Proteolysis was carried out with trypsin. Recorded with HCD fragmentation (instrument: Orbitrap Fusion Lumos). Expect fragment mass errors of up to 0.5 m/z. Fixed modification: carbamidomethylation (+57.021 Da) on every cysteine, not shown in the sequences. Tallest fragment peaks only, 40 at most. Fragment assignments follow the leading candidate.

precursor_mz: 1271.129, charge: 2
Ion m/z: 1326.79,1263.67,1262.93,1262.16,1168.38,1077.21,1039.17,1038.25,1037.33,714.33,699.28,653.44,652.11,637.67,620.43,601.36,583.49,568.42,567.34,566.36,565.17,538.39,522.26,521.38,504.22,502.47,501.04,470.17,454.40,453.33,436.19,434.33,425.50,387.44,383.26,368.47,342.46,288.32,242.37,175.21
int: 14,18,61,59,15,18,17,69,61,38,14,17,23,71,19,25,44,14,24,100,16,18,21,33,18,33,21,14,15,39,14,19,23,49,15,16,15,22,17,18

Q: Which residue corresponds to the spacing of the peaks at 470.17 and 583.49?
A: gap=113.32; residue=leucine or isoleucine (L/I); residue mass=113.08

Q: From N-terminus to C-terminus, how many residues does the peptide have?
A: 23 amino acid residues.

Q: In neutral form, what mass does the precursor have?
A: That works out to 2540.243 Da: (m/z − 1.00728) × 2.

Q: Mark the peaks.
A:
175.21 → y1
242.37 → b2
288.32 → y2
387.44 → y3
453.33 → b4-NH3
454.40 → b4-NH3 isotope
470.17 → b4
502.47 → y4
566.36 → b5-NH3
567.34 → b5-NH3 isotope
583.49 → b5
601.36 → y5
714.33 → y6
1262.16 → precursor-H2O++
1326.79 → y12

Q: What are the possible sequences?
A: {"QLNNLADSTEEGTMPPELVDVIR": "99%"}

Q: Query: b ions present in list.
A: b2, b4 and b5.